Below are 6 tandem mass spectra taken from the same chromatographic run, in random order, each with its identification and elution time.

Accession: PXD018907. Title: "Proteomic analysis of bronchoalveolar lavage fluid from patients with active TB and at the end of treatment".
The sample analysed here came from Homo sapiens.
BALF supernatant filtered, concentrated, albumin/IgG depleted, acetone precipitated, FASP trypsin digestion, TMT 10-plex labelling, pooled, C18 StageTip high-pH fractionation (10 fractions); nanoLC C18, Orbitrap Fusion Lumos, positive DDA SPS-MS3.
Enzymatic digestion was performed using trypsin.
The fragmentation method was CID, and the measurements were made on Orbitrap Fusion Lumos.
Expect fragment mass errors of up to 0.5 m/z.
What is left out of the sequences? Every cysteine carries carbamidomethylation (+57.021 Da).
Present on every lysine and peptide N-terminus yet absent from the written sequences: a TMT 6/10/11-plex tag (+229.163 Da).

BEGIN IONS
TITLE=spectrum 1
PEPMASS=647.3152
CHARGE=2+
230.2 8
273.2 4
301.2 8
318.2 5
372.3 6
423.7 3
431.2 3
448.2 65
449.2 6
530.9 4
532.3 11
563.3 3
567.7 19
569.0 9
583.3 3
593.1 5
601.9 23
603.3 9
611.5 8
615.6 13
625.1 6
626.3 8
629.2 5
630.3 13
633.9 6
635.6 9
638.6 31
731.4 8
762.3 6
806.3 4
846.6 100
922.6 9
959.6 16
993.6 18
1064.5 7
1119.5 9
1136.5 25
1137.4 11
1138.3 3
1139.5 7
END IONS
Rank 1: AACAQDLCR, probability 99%
Matched peaks: 448.2: y3+; 563.3: y4+; 762.3: y6+; 922.6: y7+; 993.6: y8+; 301.2: b1+; 372.3: b2+; 532.3: b3+; 603.3: b4+; 731.4: b5+; 846.6: b6+; 959.6: b7+; 1119.5: b8+; 318.2: y2-NH3+; 431.2: y3-NH3+; 273.2: a1+; 638.6: precursor-H2O++; 449.2: y3+ 13C
Elution time: 38.4 minutes

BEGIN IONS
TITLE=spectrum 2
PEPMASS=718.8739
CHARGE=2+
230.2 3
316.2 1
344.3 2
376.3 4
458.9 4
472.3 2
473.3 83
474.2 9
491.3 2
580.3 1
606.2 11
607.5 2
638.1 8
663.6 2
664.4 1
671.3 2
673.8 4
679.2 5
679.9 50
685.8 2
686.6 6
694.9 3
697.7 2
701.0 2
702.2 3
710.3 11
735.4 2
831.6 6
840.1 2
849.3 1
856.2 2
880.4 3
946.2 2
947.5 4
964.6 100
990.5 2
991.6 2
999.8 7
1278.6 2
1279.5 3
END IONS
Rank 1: NFDENDPK, probability 99%
Matched peaks: 376.3: y1+; 473.3: y2+; 702.2: y4+; 491.3: b2+; 606.2: b3+; 735.4: b4+; 964.6: b6+; 947.5: b6-NH3+
Elution time: 47.9 minutes

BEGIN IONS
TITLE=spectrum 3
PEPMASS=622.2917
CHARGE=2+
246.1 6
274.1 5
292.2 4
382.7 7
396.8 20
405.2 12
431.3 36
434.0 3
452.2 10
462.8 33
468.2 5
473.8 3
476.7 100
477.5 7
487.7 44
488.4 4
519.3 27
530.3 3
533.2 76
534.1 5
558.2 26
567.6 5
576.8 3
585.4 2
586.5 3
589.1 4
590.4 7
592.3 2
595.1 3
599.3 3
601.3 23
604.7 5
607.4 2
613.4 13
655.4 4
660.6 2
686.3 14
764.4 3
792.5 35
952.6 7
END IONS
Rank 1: EQAPHCIC, probability 99%
Matched peaks: 292.2: y2+; 452.2: y3+; 589.1: y4+; 686.3: y5+; 558.2: b3+; 655.4: b4+; 792.5: b5+; 396.8: b5++; 952.6: b6+; 476.7: b6++; 533.2: b7++; 274.1: y2-H2O+; 530.3: a3+; 613.4: precursor-H2O++
Elution time: 37.2 minutes

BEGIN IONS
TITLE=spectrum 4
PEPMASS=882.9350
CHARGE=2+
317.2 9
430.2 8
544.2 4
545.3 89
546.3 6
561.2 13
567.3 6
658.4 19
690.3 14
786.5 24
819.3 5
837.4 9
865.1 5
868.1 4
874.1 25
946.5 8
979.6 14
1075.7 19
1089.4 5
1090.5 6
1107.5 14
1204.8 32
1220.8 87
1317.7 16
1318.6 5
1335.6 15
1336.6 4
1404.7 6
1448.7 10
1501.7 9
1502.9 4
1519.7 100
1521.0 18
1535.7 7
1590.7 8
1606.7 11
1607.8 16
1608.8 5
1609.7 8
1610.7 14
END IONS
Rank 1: SLDIQCEELSDAR, probability 99%
Matched peaks: 561.2: y5+; 690.3: y6+; 819.3: y7+; 979.6: y8+; 1107.5: y9+; 1220.8: y10+; 1335.6: y11+; 1448.7: y12+; 317.2: b1+; 545.3: b3+; 658.4: b4+; 786.5: b5+; 946.5: b6+; 1075.7: b7+; 1204.8: b8+; 1317.7: b9+; 1404.7: b10+; 1519.7: b11+; 1590.7: b12+; 544.2: y5-NH3+; 1089.4: y9-H2O+; 1090.5: y9-NH3+; 1501.7: b11-H2O+; 874.1: precursor-H2O++; 546.3: b3+ 13C; 1336.6: y11+ 13C; 1502.9: b11-H2O+ 13C
Elution time: 66.3 minutes

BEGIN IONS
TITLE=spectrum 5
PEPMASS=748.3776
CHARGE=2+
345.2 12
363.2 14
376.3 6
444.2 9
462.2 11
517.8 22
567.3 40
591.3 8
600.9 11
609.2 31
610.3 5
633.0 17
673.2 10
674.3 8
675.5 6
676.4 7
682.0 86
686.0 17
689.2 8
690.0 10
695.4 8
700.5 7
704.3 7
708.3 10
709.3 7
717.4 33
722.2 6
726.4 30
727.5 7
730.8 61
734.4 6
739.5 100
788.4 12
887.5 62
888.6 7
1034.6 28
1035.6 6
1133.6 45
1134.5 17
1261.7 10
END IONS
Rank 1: NEDSLVFVQTD, probability 99%
Matched peaks: 363.2: y3+; 462.2: y4+; 609.2: y5+; 708.3: y6+; 788.4: b5+; 887.5: b6+; 1034.6: b7+; 1133.6: b8+; 1261.7: b9+; 345.2: y3-H2O+; 444.2: y4-H2O+; 591.3: y5-H2O+; 739.5: precursor-H2O++; 610.3: y5+ 13C; 888.6: b6+ 13C; 1035.6: b7+ 13C; 1134.5: b8+ 13C
Elution time: 86.7 minutes

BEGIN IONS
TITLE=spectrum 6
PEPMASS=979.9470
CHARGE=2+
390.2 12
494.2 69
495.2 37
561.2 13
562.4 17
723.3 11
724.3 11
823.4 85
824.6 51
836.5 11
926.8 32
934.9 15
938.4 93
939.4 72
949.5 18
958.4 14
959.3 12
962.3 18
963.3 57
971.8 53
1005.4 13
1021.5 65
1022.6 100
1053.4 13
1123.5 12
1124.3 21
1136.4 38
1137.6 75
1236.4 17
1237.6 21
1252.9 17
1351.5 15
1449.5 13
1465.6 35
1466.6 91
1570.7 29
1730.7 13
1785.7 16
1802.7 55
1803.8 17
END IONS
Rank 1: CGNFDDNAINDFATR, probability 99%
Matched peaks: 494.2: y4+; 723.3: y6+; 836.5: y7+; 1021.5: y9+; 1136.4: y10+; 390.2: b1+; 561.2: b3+; 823.4: b5+; 938.4: b6+; 1123.5: b8+; 1236.4: b9+; 1465.6: b11+; 971.8: precursor-NH3++; 824.6: b5+ 13C
Elution time: 72.2 minutes